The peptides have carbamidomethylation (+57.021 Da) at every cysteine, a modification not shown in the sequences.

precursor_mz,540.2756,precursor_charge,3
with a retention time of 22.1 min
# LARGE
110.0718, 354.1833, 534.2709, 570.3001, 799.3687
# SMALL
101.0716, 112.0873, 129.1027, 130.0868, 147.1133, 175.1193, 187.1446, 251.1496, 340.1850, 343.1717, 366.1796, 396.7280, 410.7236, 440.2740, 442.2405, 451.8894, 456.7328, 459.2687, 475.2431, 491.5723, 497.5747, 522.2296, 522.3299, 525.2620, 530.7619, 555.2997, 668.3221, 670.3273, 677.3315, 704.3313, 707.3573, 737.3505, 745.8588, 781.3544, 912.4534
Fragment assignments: 147.1133 y1 +K, 440.2740 y3 +RH, 555.2997 y4 +D, 670.3273 y5 +D, 799.3687 y6 +E, 912.4534 y7 +L, 456.7328 y7++, 525.2620 y8++ +H, 343.1717 b3 +RAD, 442.2405 b4 +V, 570.3001 b5 +Q, 707.3573 b6 +H, 354.1833 b6++, 410.7236 b7++ +L, 475.2431 b8++ +E, 668.3221 b11++ +DDR, 129.1027 y1-H2O, 130.0868 y1-NH3, 781.3544 y6-H2O, 534.2709 p-H2O+++, 251.1496 internal-HL, 101.0716 Imm-Q, 110.0718 Imm-H, 112.0873 Imm-R-NH3
ID: RADVQHLEDDRHK
Assignment confidence: secure
Other possibilities: nothing close
Mods: none
Chemical formula: C66H107N25O23
Calculated mass: 1617.7972 Da
Share of listed intensity explained: 76%
Bonds covered: 10 of 12
Protein: Centrosomal protein of 55 kDa (CEP55, Q53EZ4)
Species: Homo sapiens

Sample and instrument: Derived from Homo sapiens. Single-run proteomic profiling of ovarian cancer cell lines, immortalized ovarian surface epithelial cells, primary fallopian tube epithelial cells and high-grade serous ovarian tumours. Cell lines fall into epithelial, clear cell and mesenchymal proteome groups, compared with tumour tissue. Sample details: material: cell line; strain: IGROV1CP. Digestion protease: trypsin. The fragmentation method was HCD.